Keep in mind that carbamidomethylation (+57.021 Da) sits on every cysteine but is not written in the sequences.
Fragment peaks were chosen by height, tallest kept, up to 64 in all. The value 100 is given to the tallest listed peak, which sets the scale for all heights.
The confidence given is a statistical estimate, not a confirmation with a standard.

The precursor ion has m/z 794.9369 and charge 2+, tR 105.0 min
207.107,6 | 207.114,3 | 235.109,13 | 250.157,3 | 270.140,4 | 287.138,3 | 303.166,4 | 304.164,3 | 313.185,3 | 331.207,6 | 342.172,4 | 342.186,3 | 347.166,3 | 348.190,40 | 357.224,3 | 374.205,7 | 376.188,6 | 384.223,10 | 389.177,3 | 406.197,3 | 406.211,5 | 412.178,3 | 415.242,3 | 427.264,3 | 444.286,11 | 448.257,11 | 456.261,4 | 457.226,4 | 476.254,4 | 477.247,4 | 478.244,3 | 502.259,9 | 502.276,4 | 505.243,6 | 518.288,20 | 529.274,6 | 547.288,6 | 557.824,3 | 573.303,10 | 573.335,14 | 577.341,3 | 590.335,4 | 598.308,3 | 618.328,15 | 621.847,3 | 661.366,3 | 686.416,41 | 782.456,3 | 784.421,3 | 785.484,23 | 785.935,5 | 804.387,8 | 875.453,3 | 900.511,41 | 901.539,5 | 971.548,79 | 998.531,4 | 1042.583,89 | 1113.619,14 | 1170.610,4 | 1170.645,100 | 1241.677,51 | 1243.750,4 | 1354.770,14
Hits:
1) AYLAGAAADVLEIGVR (confidence 99%)
Monoisotopic mass: 1587.8621 Da
Explained intensity: 77%
Bonds covered: 12 of 15
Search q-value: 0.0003
Observed mass: 1587.859 Da
Residues whose order the peaks leave open: A1-Y2, G14-R16
Explained peaks: 1170.645 y12 | 1042.583 y10 | 971.548 y9 | 1241.677 y13 | 900.511 y8 | 686.416 y6 | 348.190 b3 | 785.484 y7 | 618.328 b7 | 573.335 y5 | 1113.619 y11 | 1354.770 y14 | 235.109 b2 | 444.286 y4 | 448.257 a5 | 804.387 b9 | 547.288 b6 | 331.207 y3 | 529.274 b6-H2O | 785.935 prec-H2O²⁺ | 476.254 b5 | 457.226 int(DVLE) | 998.531 b11-H2O | 313.185 int(LAGA) | 207.114 a2 | 427.264 y4-NH3

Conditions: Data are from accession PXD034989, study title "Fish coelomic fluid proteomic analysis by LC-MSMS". The proteins underwent trypsin digestion. Mass spectrometer used: timsTOF Pro.